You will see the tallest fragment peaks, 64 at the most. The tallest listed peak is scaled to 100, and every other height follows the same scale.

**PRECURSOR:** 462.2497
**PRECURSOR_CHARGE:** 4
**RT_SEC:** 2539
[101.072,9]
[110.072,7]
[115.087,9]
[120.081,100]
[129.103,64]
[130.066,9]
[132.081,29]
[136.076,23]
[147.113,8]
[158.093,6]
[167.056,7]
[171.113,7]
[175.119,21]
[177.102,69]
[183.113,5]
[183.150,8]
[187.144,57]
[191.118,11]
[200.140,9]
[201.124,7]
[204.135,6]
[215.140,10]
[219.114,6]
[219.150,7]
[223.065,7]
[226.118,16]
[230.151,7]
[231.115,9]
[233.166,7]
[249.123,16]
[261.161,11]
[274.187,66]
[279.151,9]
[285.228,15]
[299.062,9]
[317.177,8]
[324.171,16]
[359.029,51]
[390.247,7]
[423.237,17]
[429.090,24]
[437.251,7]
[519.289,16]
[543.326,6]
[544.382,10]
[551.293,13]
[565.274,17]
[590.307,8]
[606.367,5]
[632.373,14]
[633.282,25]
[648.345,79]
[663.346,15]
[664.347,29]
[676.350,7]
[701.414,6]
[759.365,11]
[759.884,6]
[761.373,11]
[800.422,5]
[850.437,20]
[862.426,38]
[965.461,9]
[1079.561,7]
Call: TIPQAEKLDSMLESRK
Posterior probability: 0.90
Alternatives: none
Molecular formula: C78H136N22O27S
Calculated mass: 1844.9666 Da
Precursor error: +1.7 ppm
Explained intensity: 21%
Backbone bonds with an ion: 7 of 15
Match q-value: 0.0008
Source protein: Adenylate kinase (ADK1, Q5A4Q1)
Species: Candida albicans
Observed mass: 1844.970 Da
Residues whose order the peaks leave open: T1-I2, P3-L8, S10-M11, S14-R15
Peak assignments:
imm. Q	101.072
y1-H2O	129.103
y1	147.113
a2	187.144
b2	215.140
y3	390.247
y4	519.289
y5	632.373
b12 2+	664.347
y7	850.437
y8	965.461

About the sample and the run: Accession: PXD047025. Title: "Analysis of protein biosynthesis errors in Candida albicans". The material is from Candida albicans. Experimental condition: strain: T0; genotype: wild type; material: cells; medium: YPD; time: exponential phase (OD 1.0-1.5). Enzymatic digestion was performed using trypsin. For these measurements the instrument was Q Exactive.